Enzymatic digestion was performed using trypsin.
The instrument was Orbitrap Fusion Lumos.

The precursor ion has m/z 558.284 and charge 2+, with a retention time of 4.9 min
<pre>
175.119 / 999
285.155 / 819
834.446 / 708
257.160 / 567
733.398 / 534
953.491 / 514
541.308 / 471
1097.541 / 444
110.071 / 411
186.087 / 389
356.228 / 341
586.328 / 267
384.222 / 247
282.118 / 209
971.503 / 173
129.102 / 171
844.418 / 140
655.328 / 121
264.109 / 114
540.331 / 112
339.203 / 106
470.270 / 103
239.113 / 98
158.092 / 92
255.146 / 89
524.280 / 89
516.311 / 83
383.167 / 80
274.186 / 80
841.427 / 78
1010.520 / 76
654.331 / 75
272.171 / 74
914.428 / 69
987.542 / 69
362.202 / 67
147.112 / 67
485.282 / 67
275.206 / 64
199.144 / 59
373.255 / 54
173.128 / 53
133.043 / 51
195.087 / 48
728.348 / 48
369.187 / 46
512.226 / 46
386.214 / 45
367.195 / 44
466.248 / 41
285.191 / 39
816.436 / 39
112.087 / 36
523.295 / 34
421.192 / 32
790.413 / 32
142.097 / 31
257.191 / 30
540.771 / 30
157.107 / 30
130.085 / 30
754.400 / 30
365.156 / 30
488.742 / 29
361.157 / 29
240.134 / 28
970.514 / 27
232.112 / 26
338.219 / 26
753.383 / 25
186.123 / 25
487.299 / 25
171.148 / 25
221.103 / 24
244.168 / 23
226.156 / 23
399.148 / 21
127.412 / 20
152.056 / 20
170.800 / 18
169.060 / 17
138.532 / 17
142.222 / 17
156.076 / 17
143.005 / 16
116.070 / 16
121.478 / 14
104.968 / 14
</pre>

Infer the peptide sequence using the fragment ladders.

The neutral mass calculated from the precursor m/z 558.284 and charge 2+ is 1114.553 Da.

The y series goes from the C-terminus, and its starting value is water plus a proton (19.018):
y1 175.119: +156.101 = R
y2 272.171: +97.052 = P
y3 386.214: +114.043 = N
y4 485.282: +99.068 = V
y5 586.328: +101.046 = T
y6 733.398: +147.070 = F
y7 834.446: +101.048 = T
y8 971.503: +137.057 = H
Remaining mass between the last y ion and MH+: 144.06 = a gap consistent with G + S

b series | from N-terminus | start H+ (1.007):
b ion 282.118: +281.111 = an open gap
b ion 383.167: +101.049 = T

These singly charged ions give only part of the sequence: {144.06}HTFTVNPR.

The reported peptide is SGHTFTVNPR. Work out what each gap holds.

144.06: SG, 144.053 by calculation
Calculated mass 1114.552 Da; observed 1114.553 Da.

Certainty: confident, 99%
Peak identities: y1 +R = 175.119 | y2 +P = 272.171 | y3 +N = 386.214 | y4 +V = 485.282 | y5 +T = 586.328 | y6 +F = 733.398 | y7 +T = 834.446 | y8 +H = 971.503 | b3 +SGH = 282.118 | b4 +T = 383.167 | y1-H2O = 157.107 | y1-NH3 = 158.092 | y2-NH3 = 255.146 | y3-NH3 = 369.187 | y5-NH3 2+ = 285.155 | y7-H2O = 816.436 | y8-H2O = 953.491 | y9-H2O = 1010.520 | b3-H2O = 264.109 | b4-H2O = 365.156 | b5-H2O = 512.226 | int(GH) = 195.087 | int(HT-H2O) = 221.103 | int(HT) = 239.113 | Imm-H = 110.071 | Imm-R-NH3 = 112.087